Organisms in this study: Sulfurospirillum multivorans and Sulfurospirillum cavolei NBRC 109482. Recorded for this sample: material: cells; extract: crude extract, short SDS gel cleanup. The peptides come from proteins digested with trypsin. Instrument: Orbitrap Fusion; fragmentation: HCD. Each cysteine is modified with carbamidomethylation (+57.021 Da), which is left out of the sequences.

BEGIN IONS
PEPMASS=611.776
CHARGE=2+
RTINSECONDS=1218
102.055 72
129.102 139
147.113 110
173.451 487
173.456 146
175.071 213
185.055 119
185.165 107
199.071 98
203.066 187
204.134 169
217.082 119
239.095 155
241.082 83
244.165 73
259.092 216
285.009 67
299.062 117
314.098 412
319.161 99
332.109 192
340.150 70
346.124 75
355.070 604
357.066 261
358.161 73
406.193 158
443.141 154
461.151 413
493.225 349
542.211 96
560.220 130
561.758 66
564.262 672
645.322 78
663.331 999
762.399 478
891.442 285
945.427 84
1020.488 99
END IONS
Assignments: y7 663.331; y6 564.262; y8 762.399; b4 461.151; b3-H2O 314.098; y5 493.225; y9 891.442; internal-EE 259.092; a2 175.071; b3 332.109; b2 203.066; y2 204.134; y4 406.193; b4-H2O 443.141; y1-H2O 129.102; b5 560.220; internal-SE 217.082; b2-H2O 185.055; y1 147.113; y3 319.161; y10 1020.488; internal-SE-H2O 199.071; b5-H2O 542.211; internal-EE-H2O 241.082; y7-H2O 645.322; internal-SEE 346.124; internal-EEV 358.161; imm(E) 102.055; internal-EEV-H2O 340.150
ID: DSEEVVASSDGK
Estimated confidence: very strong, 99%
Mods: none; Formula: C48H79N13O24; Calculated mass: 1221.5361 Da; Bond coverage: 10 of 11; Protein match: Periplasmic serine endoprotease (SMUL_1965, A0AA86ALV4); Protein positions: 367-378; Organism: Sulfurospirillum multivorans; Specificity: one end was not made by the enzyme; Order not shown by the fragments: D1-S2